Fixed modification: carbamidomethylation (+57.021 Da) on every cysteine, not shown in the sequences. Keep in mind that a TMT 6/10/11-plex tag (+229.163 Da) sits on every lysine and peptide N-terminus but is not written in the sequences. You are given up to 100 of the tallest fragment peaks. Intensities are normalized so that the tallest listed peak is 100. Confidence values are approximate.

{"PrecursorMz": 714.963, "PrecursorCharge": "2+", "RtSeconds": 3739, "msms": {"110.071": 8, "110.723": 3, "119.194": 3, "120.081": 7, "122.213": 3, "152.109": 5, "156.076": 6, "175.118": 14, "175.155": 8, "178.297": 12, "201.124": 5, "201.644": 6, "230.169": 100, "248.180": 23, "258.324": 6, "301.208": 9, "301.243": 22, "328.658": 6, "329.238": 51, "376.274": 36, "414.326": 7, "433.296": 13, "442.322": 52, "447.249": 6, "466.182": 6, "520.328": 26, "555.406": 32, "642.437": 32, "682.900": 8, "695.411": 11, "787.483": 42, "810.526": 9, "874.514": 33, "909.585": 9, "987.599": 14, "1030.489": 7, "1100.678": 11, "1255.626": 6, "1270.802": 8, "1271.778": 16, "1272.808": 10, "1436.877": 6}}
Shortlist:
1. VLISPAVSGK, probability 99%
Elemental formula: C60[13C]8H119N13[15N]2O17
Calculated monoisotopic mass: 1427.9117 Da
Protein: Adhesion G-protein coupled receptor V1 (Adgrv1, Q8VHN7)
Residues: 5541-5550
Stretches of unproven order: P5-A6
Fragment ions: 201.12 (internal-IS), 230.17 (whole tag), 301.24 (a1), 329.24 (b1), 376.27 (y1), 414.33 (a2), 433.30 (y2), 442.32 (b2), 520.33 (y3), 555.41 (b3), 642.44 (b4), 787.48 (y6), 810.53 (b6), 874.51 (y7), 909.59 (b7), 987.60 (y8), 1100.68 (y9)

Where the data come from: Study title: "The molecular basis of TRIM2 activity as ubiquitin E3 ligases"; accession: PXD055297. The study's record names Homo sapiens and Mus musculus. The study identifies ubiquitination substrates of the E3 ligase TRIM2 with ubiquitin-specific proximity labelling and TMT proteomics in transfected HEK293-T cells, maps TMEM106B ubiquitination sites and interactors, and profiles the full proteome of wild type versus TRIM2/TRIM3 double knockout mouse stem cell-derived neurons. Experimental condition: method: TMT isobaric labelling, high pH reversed-phase fractionation, nanoLC-MS/MS DDA; fraction: fraction 7. The peptides come from proteins digested with trypsin. The data were collected using HCD fragmentation.